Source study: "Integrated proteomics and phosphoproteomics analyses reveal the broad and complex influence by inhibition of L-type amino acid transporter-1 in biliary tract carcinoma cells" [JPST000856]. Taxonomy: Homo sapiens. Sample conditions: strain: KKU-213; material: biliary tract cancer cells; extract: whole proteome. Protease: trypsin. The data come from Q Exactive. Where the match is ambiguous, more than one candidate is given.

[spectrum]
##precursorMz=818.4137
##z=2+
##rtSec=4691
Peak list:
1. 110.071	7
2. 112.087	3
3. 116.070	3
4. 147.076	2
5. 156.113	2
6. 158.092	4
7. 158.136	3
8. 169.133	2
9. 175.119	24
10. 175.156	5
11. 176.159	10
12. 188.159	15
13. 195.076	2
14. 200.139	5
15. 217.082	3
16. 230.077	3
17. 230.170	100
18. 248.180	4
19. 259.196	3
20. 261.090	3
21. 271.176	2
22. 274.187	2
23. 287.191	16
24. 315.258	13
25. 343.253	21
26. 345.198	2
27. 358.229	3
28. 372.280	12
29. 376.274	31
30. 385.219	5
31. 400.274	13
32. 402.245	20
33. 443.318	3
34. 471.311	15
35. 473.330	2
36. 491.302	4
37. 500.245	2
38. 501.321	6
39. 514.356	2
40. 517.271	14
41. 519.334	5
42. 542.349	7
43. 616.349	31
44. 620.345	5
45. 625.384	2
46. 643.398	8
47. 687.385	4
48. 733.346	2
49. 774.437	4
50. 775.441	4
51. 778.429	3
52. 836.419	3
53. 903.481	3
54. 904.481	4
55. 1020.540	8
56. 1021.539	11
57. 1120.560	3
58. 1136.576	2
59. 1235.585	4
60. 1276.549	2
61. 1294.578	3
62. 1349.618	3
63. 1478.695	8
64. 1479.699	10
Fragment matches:
m/z 175.119: y1
m/z 402.245: y3
m/z 517.271: y4
m/z 733.346: y6
m/z 343.253: b1
m/z 471.311: b2
m/z 542.349: b3
m/z 643.398: b4
m/z 774.437: b5
m/z 903.481: b6
m/z 158.092: y1-NH3
m/z 271.176: y2-NH3
m/z 385.219: y3-NH3
m/z 500.245: y4-NH3
m/z 1276.549: y11-NH3
m/z 625.384: b4-H2O
m/z 315.258: a1
m/z 443.318: a2
m/z 514.356: a3
m/z 112.087: imm R-NH3
m/z 230.170: whole tag
Best match: (+229.16)-LQATMETDDNIR
Probability: 0.99
Next best: none in contention
PTMs: a TMT 6/10/11-plex tag on the N-terminus
Elemental formula: C64[13C]4H115N18[15N]O25S
Theoretical neutral mass: 1634.8137 Da
Intensity explained: 49%
From protein: Lipopolysaccharide-responsive and beige-like anchor protein (LRBA, P50851)
Location: 2772-2783